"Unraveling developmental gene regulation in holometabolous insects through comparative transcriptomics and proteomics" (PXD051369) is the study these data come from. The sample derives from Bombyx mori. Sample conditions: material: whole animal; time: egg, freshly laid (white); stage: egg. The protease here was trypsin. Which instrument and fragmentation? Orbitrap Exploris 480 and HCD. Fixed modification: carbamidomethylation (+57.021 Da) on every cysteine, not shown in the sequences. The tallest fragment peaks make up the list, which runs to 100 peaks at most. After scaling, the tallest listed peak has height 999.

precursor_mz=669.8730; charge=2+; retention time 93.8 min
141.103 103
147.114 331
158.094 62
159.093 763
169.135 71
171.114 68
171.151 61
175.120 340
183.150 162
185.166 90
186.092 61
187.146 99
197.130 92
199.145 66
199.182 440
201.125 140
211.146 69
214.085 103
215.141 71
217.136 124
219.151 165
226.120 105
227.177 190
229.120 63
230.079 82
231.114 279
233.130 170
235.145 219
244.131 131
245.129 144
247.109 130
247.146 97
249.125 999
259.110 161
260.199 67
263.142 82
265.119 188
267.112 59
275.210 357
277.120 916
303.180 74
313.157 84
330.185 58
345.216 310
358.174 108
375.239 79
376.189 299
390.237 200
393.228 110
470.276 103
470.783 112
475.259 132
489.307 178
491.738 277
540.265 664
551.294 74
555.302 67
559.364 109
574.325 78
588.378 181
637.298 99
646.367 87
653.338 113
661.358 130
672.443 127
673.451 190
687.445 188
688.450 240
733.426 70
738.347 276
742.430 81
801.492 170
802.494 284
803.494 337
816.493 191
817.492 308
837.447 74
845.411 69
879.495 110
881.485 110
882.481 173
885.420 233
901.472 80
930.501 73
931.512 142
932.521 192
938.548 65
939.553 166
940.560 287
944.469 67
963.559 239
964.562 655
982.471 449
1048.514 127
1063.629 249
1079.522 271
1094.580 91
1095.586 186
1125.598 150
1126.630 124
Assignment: EFVFEVVVDKK (confidence 99%)
Modified residues: none; Chemical formula: C64H99N13O18; Calculated mass: 1337.7231 Da; Mass error: +6.2 ppm; Intensity explained: 25%; Order not fixed by the main ion series: E1-F2
Peaks accounted for: 147.114 (y1); 275.210 (y2); 390.237 (y3); 489.307 (y4); 588.378 (y5); 687.445 (y6); 816.493 (y7); 963.559 (y8); 277.120 (b2); 376.189 (b3); 259.110 (b2-18); 358.174 (b3-18); 249.125 (a2); 661.358 (precursor-17(2+)); 475.259 (int VFEV)